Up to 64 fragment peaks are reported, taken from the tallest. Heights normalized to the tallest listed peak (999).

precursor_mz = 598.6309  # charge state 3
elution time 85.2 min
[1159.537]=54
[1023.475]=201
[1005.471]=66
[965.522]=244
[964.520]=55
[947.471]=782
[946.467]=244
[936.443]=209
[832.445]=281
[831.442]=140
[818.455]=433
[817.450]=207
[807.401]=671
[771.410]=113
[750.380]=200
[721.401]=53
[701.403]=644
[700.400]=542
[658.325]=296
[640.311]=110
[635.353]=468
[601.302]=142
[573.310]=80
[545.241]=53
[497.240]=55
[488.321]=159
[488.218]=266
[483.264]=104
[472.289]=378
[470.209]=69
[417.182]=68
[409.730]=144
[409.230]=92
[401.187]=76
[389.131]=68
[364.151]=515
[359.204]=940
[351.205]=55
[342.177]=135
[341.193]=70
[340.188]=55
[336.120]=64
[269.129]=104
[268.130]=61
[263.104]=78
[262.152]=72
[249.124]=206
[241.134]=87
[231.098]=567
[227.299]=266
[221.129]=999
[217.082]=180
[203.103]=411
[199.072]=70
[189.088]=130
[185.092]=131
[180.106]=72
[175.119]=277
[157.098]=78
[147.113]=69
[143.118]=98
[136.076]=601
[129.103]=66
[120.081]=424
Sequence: SPTMAIGISEGDYLPSR, 99%
PTMs: none; Elemental formula: C77H124N20O27S; Precursor mass error: +2.4 ppm; Backbone bonds with an ion: 14 of 16; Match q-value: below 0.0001; Measured neutral mass: 1792.871 Da; Residues the ladder does not order: S1-P2, T3-M4
Identified fragments:
- immonium Y, 136.076
- a2, 157.098
- y1, 175.119
- y3^2+, 180.106
- b2, 185.092
- y2, 262.152
- b3-18, 268.130
- internal GDY, 336.120
- y3-18, 341.193
- y3-17, 342.177
- y3, 359.204
- internal SEGD, 389.131
- internal PTMA, 401.187
- b4, 417.182
- b5-18, 470.209
- y4, 472.289
- b5, 488.218
- a6, 573.310
- b6, 601.302
- y5, 635.353
- b7-18, 640.311
- b7, 658.325
- y6, 750.380
- b8, 771.410
- y7, 807.401
- y8, 936.443
- y9-18, 1005.471
- y9, 1023.475
- b12, 1159.537

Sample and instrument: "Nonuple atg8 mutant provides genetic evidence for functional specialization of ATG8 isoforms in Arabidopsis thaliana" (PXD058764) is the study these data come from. Organism of origin: Arabidopsis thaliana. The study tests whether the nine ATG8 isoforms of Arabidopsis thaliana have specialised functions, using a nonuple atg8 mutant complemented with single isoforms. Proximity labelling proteomics (TurboID fused to ATG8A or ATG8H, with TurboID alone as control) in seedlings under nitrogen starvation or control medium identifies isoform-specific interactors. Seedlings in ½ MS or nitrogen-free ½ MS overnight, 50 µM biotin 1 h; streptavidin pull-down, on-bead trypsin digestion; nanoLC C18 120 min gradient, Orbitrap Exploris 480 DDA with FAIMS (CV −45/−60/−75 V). Cleaved with trypsin. Fragmentation: HCD; instrument: Orbitrap Exploris 480.